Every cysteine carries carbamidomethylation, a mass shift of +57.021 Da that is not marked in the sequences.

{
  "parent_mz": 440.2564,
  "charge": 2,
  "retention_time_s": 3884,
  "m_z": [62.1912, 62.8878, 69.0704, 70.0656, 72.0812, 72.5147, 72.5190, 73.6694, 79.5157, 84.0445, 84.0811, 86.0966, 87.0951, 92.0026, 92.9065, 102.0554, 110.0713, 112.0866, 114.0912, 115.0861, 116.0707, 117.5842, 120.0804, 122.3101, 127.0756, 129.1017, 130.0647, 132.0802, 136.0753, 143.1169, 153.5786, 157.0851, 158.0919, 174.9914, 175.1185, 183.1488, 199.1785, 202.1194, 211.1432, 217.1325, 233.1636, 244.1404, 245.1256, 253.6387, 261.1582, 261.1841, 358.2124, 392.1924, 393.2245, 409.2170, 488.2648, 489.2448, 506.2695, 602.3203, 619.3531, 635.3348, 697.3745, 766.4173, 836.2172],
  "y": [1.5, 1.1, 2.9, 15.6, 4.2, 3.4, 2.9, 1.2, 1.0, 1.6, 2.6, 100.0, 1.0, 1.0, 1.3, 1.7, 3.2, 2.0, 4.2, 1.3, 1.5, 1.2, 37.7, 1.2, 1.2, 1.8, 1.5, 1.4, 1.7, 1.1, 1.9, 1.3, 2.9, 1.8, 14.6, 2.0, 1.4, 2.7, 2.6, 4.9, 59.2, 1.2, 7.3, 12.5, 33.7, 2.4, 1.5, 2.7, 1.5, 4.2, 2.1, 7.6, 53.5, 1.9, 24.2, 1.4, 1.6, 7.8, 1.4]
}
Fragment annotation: 175.1185 -> y_1 +R; 409.2170 -> y_3 +FS; 506.2695 -> y_4 +P; 253.6387 -> y_4++; 619.3531 -> y_5 +L; 766.4173 -> y_6 +F; 261.1582 -> b_2 +IF; 158.0919 -> y_1-NH3; 244.1404 -> y_2-H2O; 245.1256 -> y_2-NH3; 392.1924 -> y_3-NH3; 489.2448 -> y_4-NH3; 602.3203 -> y_5-NH3; 233.1636 -> a_2; 183.1488 -> internal LP-CO; 211.1432 -> internal LP; 358.2124 -> internal FLP; 70.0656 -> imm P; 86.0966 -> imm L/I; 112.0866 -> imm R-NH3; 120.0804 -> imm F
Potential peptides:
  IFLPFSR, 99%
Chemical formula: C44H66N10O9 | Calculated monoisotopic mass: 878.5014 Da | Precursor error: -3.6 ppm | Intensity explained: 84% | Source protein: histidine kinase (NITMOv2_4540, A0A0K2GJ87) | Protein positions: 607-613 | Protein's organism: Nitrospira moscoviensis | Observed mass: 878.498 Da

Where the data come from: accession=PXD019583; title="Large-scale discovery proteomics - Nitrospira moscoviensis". Material from Nitrospira moscoviensis was analysed. The sample: run type: fraction series; strain: M-1; genome: NZ_CP011801.1; material: cells; medium: NOB mineral salts medium with nitrite; setting: membrane bioreactor, steady state; extract: soluble protein fraction, high pH reversed-phase fractionated; fraction: high pH fraction 8. Enzyme used for proteolysis: trypsin. Acquisition was done on Q Exactive.